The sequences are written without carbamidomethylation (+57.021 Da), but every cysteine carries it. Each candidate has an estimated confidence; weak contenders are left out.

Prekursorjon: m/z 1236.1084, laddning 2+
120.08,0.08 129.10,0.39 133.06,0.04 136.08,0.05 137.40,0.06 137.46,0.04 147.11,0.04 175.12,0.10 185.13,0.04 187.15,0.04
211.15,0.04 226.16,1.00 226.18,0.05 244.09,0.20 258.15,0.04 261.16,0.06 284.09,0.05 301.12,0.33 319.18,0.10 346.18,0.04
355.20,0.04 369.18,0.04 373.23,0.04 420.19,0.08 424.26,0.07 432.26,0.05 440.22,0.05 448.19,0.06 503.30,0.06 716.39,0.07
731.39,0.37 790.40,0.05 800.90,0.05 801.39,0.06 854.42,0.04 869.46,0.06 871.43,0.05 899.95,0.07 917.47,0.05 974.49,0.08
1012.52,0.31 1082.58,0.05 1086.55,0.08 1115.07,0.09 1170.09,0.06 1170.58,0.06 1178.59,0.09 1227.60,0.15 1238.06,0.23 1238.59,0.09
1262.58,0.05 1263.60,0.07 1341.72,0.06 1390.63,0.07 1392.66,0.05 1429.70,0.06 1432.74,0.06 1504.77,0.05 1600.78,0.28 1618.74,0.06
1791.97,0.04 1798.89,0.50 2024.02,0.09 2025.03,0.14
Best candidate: DQGFPKPTPIQCQGWPMALSGR (near certain)
Chemical formula: C109H167N31O31S2
Theoretical neutral mass: 2470.1886 Da
Error: +5.5 ppm
From protein: ATP-dependent RNA helicase DBP2 (DBP2, Q59LU0)
Position in protein: 144-165
Protein's organism: Candida albicans
Neutral mass: 2470.202 Da
Stretches of unproven order: P5-K6, P7-T8, P9-I10, C12-Q13, P16-M17, S20-G21
Fragment annotation: 175.12 = y(1), 319.18 = y(3), 432.26 = y(4), 503.30 = y(5), 731.39 = y(7), 917.47 = y(8), 974.49 = y(9), 1262.58 = y(11), 1390.63 = y(12), 1600.78 = y(14), 800.90 = y(14)++, 1798.89 = y(16), 899.95 = y(16)++, 2024.02 = y(18), 1012.52 = y(18)++, 1178.59 = y(21)++, 244.09 = b(2), 301.12 = b(3), 448.19 = b(4), 871.43 = b(8), 1170.09 = y(21)-NH3++, 284.09 = b(3)-NH3, 854.42 = b(8)-NH3, 420.19 = a(4), 1227.60 = p-NH3++, 185.13 = internal AL, 211.15 = internal PI, 226.16 = internal PK, 258.15 = internal LSG, 373.23 = internal FPK, 424.26 = internal PKPT, 120.08 = imm. F, 2025.03 = y(18) isotope

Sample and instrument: The biological material was derived from Candida albicans. The study examines how loss of the main mitochondrial RNA-degrading complex (mtEXO) changes the mitochondrial proteome of Candida albicans. Proteins from mitochondria isolated from mutant and control strains were compared by LC-MS/MS. Sample conditions: material: isolated mitochondria; extract: FASP trypsin digest. The peptides result from digestion with trypsin. Instrument: LTQ Orbitrap Elite, HCD.